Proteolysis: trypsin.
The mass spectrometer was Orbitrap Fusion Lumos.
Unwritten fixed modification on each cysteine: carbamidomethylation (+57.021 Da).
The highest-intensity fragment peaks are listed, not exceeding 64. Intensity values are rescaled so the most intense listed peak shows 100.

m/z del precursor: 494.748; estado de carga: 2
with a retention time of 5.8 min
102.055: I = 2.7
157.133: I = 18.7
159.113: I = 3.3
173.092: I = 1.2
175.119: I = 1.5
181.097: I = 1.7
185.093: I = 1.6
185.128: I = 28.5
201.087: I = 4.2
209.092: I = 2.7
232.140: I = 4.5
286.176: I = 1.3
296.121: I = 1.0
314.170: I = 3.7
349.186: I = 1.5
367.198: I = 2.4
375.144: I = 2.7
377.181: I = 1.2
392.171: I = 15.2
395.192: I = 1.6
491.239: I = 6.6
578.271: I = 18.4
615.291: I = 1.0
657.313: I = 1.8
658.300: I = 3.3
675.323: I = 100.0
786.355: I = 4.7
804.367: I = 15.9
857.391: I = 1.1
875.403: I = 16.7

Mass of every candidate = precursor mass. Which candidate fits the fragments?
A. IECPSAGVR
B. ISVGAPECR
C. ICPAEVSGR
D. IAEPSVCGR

Answer: D

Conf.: almost certain, 99%
What each peak is: 175.119 = y1, 232.140 = y2, 392.171 = y3, 491.239 = y4, 578.271 = y5, 675.323 = y6, 804.367 = y7, 875.403 = y8, 185.128 = b2, 314.170 = b3, 375.144 = y3-NH3, 657.313 = y6-H2O, 658.300 = y6-NH3, 786.355 = y7-H2O, 857.391 = y8-H2O, 157.133 = a2, 286.176 = a3, 173.092 = int AE-CO, 185.093 = int PS, 201.087 = int AE, 102.055 = imm(E)